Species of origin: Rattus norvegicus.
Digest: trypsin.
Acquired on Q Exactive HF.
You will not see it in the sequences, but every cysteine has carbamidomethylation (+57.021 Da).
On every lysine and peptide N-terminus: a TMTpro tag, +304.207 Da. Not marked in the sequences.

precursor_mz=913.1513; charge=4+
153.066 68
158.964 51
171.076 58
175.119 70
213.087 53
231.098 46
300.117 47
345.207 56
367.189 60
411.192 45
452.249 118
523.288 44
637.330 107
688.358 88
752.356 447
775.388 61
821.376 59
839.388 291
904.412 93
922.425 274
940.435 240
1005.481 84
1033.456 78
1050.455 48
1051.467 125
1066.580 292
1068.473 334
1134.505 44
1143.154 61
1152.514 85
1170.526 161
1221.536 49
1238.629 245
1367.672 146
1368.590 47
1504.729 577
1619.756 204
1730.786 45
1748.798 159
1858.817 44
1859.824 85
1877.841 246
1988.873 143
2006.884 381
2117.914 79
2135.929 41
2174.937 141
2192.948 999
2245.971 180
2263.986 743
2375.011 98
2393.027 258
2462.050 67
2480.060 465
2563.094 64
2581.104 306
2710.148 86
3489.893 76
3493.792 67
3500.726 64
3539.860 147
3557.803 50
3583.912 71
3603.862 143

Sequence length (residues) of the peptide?
27 residues.

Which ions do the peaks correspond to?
{"175.119": "y(1)", "213.087": "internal TE-H2O", "231.098": "internal TE", "452.249": "b(1)", "523.288": "b(2)", "637.330": "b(3)", "688.358": "b(4)-CH4SO", "752.356": "b(4)", "775.388": "b(5)-CH4SO", "821.376": "b(5)-H2O", "839.388": "b(5)", "922.425": "b(6)-H2O", "940.435": "b(6)", "1005.481": "b(7)-CH4SO", "1051.467": "b(7)-H2O", "1066.580": "y(6)", "1068.473": "y(15)++", "1152.514": "b(8)-H2O", "1170.526": "b(8)", "1238.629": "y(8)", "1367.672": "y(9)", "1368.590": "b(10)-H2O", "1504.729": "y(10)", "1619.756": "y(11)", "1730.786": "y(12)-H2O", "1748.798": "y(12)", "1859.824": "y(13)-H2O", "1877.841": "y(13)", "1988.873": "y(14)-H2O", "2006.884": "y(14)", "2117.914": "y(15)-H2O", "2135.929": "y(15)", "2174.937": "y(16)-H2O", "2192.948": "y(16)", "2245.971": "y(17)-H2O", "2263.986": "y(17)", "2375.011": "y(18)-H2O", "2393.027": "y(18)", "2462.050": "y(19)-H2O", "2480.060": "y(19)", "2563.094": "y(20)-H2O", "2581.104": "y(20)", "2710.148": "y(21)"}

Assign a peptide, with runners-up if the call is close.
* M[+15.9949]ANDSTETSEAGEEEEDHEGDSENKER - high